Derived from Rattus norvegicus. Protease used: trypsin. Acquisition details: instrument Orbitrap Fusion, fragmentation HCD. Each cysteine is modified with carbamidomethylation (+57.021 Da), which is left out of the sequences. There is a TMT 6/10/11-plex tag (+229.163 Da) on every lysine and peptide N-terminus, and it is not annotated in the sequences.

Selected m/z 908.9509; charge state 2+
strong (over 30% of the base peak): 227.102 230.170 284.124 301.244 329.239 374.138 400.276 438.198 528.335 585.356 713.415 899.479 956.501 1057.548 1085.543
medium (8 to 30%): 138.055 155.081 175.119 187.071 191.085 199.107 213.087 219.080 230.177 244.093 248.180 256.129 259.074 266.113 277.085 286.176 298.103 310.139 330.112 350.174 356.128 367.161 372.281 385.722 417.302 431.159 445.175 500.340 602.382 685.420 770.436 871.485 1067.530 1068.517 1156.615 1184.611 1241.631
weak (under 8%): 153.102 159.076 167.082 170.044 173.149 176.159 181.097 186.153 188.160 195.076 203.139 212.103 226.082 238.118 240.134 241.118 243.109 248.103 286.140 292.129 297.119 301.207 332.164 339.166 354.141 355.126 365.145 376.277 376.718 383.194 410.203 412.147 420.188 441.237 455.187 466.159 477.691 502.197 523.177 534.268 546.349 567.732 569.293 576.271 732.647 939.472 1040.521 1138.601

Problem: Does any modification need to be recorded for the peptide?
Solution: Yes, the peptide is modified: oxidation on M14.

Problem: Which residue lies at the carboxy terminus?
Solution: Leucine or isoleucine, symbol L/I.

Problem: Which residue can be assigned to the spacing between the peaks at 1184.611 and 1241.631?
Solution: The two peaks differ by 57.020; this matches glycine (G), residue mass 57.021.

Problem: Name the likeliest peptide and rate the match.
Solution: VAQGQGEGEVGPEM(+15.99)AL (99%)

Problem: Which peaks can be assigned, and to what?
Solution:
mz,ion
203.139,y2
226.082,GEG-H2O internal
230.170,intact tag
243.109,GQG internal
244.093,GEG internal
266.113,GPE-H2O internal
284.124,GPE internal
286.140,GEV internal
286.176,y3-CH4SO
301.244,a1
329.239,b1
332.164,y3-H2O
350.174,y3
356.128,PEM(+15.99)-H2O internal
372.281,a2
374.138,PEM(+15.99) internal
383.194,EVGP internal
400.276,b2
431.159,GPEM(+15.99) internal
445.175,PEM(+15.99)A internal
500.340,a3
528.335,b3
569.293,y6-CH4SO
576.271,y5
585.356,b4
685.420,a5
713.415,b5
770.436,b6
871.485,a7
899.479,b7
939.472,b8-NH3
956.501,b8
1057.548,a9
1067.530,b9-H2O
1068.517,b9-NH3
1085.543,b9
1156.615,a10
1184.611,b10
1241.631,b11

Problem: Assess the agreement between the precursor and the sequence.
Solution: By calculation the m/z is 908.9511, which means an error of -0.2 ppm.